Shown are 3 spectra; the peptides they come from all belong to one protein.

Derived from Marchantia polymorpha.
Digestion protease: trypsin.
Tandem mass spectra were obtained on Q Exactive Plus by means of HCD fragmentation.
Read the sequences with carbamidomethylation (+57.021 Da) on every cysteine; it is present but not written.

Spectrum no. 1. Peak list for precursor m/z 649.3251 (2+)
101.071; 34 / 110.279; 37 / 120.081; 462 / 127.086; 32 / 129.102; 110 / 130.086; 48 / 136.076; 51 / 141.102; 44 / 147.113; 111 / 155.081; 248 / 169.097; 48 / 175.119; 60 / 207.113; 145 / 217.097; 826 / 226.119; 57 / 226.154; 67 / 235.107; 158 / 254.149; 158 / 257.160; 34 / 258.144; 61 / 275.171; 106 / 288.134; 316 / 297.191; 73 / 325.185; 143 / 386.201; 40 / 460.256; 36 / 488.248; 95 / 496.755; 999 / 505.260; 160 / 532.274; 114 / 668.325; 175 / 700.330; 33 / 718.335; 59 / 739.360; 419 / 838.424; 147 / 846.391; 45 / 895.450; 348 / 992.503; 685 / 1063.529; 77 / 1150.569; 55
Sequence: FSAPGVAYTEQK
Confidence: 99%
Fragment matches: imm(Q) at 101.071, imm(F) at 120.081, int(PG-CO) at 127.086, y1-H2O at 129.102, y1-NH3 at 130.086, imm(Y) at 136.076, int(AP-CO) at 141.102, y1 at 147.113, int(PG) at 155.081, int(AP) at 169.097, a2 at 207.113, b2-H2O at 217.097, int(APG) at 226.119, b2 at 235.107, int(PGV) at 254.149, y2-H2O at 257.160, y2-NH3 at 258.144, y2 at 275.171, b3-H2O at 288.134, int(APGV) at 325.185, y3-H2O at 386.201, int(PGVAY) at 488.248, y9++ at 496.755, y4 at 505.260, y10++ at 532.274, y5 at 668.325, y6 at 739.360, y7 at 838.424, y8 at 895.450, y9 at 992.503, y11 at 1150.569

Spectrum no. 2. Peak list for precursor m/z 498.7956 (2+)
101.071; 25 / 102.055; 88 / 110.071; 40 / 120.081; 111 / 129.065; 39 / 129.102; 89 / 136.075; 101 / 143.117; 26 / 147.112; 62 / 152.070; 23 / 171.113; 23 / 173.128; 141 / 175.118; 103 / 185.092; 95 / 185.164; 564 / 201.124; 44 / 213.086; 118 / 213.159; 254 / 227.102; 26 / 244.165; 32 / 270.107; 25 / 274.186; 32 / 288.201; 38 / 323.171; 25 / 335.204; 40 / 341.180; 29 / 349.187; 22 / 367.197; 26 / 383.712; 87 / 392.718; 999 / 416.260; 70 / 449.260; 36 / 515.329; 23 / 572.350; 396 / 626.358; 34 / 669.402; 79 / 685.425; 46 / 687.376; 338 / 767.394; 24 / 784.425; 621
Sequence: VLPDGVQLR
Confidence: 99%
Fragment matches: imm(Q) at 101.071, y1 at 175.118, int(PD-CO) at 185.092, a2 at 185.164, int(PD) at 213.086, b2 at 213.159, int(PDG) at 270.107, y2 at 288.201, y7-H2O++ at 383.712, y7++ at 392.718, y3 at 416.260, y8++ at 449.260, y4 at 515.329, y5 at 572.350, y6 at 687.376, y7 at 784.425

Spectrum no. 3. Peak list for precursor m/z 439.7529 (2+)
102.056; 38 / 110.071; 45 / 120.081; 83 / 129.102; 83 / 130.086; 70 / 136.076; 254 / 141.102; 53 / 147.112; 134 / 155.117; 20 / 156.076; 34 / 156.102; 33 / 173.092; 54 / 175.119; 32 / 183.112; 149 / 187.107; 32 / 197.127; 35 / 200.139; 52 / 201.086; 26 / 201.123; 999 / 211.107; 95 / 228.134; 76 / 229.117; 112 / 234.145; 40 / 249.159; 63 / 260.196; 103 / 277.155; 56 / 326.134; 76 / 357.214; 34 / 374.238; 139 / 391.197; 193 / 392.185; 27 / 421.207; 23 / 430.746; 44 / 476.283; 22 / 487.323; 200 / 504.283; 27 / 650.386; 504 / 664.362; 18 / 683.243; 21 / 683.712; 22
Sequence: DLYLNLK
Confidence: 99%
Fragment matches: y1-H2O at 129.102, y1-NH3 at 130.086, imm(Y) at 136.076, y1 at 147.112, int(LN-CO) at 200.139, a2 at 201.123, b2-H2O at 211.107, int(LN) at 228.134, b2 at 229.117, int(LY-CO) at 249.159, y2 at 260.196, int(LY) at 277.155, y3-NH3 at 357.214, y3 at 374.238, int(YLN) at 391.197, prec-H2O++ at 430.746, y4 at 487.323, int(LYLN) at 504.283, y5 at 650.386

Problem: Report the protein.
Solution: Rieske domain-containing protein (AXG93_1333s1100, A0A176WP47).

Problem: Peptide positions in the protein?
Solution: FSAPGVAYTEQK (330-341), VLPDGVQLR (343-351), DLYLNLK (425-431).

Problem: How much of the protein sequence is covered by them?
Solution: 5% of the sequence (28 out of 582 residues).